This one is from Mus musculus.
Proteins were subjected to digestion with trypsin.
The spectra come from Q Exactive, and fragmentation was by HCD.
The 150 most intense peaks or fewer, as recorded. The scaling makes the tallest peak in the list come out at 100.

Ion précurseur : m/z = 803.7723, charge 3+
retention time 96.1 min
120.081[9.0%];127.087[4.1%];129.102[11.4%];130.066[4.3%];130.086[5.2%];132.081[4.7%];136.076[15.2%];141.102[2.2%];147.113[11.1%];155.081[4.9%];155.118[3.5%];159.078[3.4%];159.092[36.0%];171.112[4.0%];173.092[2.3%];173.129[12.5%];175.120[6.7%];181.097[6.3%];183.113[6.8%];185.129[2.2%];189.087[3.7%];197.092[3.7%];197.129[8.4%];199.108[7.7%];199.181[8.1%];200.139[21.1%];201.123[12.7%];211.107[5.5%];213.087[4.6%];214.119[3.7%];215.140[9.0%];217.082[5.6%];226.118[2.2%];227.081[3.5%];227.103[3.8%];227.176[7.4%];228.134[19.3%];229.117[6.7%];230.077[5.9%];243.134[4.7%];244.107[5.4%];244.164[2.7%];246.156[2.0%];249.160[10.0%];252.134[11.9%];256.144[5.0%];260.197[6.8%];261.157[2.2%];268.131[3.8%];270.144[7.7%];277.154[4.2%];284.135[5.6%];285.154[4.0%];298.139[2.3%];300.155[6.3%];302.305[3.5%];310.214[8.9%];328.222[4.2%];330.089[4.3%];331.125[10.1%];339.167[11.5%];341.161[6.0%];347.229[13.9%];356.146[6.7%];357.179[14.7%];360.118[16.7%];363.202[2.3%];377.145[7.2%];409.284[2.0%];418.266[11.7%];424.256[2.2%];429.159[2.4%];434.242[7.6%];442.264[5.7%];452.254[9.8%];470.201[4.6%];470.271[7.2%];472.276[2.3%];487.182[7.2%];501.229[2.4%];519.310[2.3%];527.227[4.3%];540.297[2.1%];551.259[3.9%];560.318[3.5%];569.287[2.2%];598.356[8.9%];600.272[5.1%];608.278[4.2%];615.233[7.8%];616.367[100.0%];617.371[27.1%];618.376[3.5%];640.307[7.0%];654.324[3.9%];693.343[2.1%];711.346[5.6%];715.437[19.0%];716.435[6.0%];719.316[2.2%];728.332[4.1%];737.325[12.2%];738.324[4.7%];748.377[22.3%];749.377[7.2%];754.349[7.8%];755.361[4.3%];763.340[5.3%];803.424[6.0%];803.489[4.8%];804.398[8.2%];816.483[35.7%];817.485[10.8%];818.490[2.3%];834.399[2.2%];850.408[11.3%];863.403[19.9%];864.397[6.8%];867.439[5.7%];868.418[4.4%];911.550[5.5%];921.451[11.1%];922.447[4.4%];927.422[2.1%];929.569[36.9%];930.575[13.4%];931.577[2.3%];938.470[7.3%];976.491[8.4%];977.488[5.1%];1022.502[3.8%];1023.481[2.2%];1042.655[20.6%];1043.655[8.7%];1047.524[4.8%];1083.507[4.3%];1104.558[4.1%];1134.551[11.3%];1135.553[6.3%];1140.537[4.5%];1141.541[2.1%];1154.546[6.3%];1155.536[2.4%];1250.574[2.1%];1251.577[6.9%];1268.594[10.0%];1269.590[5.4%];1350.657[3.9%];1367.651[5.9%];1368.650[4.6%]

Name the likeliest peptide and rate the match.
  NLGPWGELATDNVILTVPTASLK, 99%

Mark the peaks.
147.113 [y1], 260.197 [y2], 347.229 [y3], 418.266 [y4], 519.310 [y5], 616.367 [y6], 715.437 [y7], 816.483 [y8], 929.569 [y9], 1042.655 [y10], 228.134 [b2], 285.154 [b3], 754.349 [b7], 867.439 [b8], 938.470 [b9], 1154.546 [b11], 1268.594 [b12], 1367.651 [b13], 129.102 [y1-18], 130.086 [y1-17], 201.123 [y4-17^2], 598.356 [y6-18], 911.550 [y9-18], 211.107 [b2-17], 268.131 [b3-17], 551.259 [b5-17], 608.278 [b6-17], 737.325 [b7-17], 850.408 [b8-17], 921.451 [b9-17], 1022.502 [b10-17], 1250.574 [b12-18], 1251.577 [b12-17], 200.139 [a2], 127.087 [internal GP-28], 155.081 [internal GP], 159.078 [internal AS], 171.112 [internal LG], 173.092 [internal AT], 181.097 [internal PT-18], 185.129 [internal LA], 189.087 [internal TD-28], 197.129 [internal VP], 199.108 [internal PT], 199.181 [internal IL-28], 214.119 [internal NV], 215.140 [internal LT], 217.082 [internal TD], 227.176 [internal IL], 230.077 [internal DN], 243.134 [internal EL], 244.107 [internal WG], 252.134 [internal PTA-18], 270.144 [internal PTA], 300.155 [internal GEL], 310.214 [internal ILT-18], 328.222 [internal ILT], 331.125 [internal TDN], 341.161 [internal GPW], 357.179 [internal PTAS], 470.201 [internal PWGE], 654.324 [internal PWGELA], 159.092 [W immonium], 617.371 [y6+i], 618.376 [y6+2i], 716.435 [y7+i], 738.324 [b7-17+i], 817.485 [y8+i], 818.490 [y8+2i], 922.447 [b9-17+i], 930.575 [y9+i], 931.577 [y9+2i], 1043.655 [y10+i], 1269.590 [b12+i], 1368.650 [b13+i]

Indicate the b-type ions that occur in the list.
b2, b3, b7, b8, b9, b11, b12 and b13.

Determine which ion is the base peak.
m/z 616.367 is due to y6, that is, the last 6 residues (PTASLK), charge 1+.

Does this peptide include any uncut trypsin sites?
No.